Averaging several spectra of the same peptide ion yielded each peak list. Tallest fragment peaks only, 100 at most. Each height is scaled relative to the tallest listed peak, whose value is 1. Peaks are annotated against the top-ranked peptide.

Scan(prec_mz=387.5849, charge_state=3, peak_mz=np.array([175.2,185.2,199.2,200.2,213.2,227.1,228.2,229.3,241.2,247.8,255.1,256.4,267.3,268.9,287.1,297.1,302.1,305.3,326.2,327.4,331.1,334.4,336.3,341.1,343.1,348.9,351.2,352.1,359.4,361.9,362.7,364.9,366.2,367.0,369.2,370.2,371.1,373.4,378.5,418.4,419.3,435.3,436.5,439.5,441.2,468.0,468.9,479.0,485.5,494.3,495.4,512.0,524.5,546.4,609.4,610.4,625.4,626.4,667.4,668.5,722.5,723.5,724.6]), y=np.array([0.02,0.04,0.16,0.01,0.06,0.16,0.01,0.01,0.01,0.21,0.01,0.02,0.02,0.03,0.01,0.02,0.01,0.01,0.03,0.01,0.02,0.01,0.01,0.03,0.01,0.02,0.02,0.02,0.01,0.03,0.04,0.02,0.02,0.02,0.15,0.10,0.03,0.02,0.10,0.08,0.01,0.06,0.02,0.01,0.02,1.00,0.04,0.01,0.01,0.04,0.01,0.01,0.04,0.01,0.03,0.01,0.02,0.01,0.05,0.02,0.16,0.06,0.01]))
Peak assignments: 494.3 (y(4)), 247.8 (y(4)++), 609.4 (y(5)), 722.5 (y(6)), 361.9 (y(6)++), 418.4 (y(7)++), 468.0 (y(8)++), 524.5 (y(9)++), 227.1 (b(2)), 326.2 (b(3)), 667.4 (b(6)), 199.2 (a(2) or y(3)++), 495.4 (y(4) isotope), 610.4 (y(5) isotope), 668.5 (b(6) isotope), 723.5 (y(6) isotope)
Interpretation: LIVILDPHIK
How sure: confident
Mods: none | Theoretical neutral mass: 1159.7329 Da | Explained intensity: 63% | Bond coverage: 6 of 9 | Order taken from the database: P7-K10

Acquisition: Sampled organism(s): Schizosaccharomyces pombe. Ions fragmented via CID. Fragment tolerance: 0.5 m/z.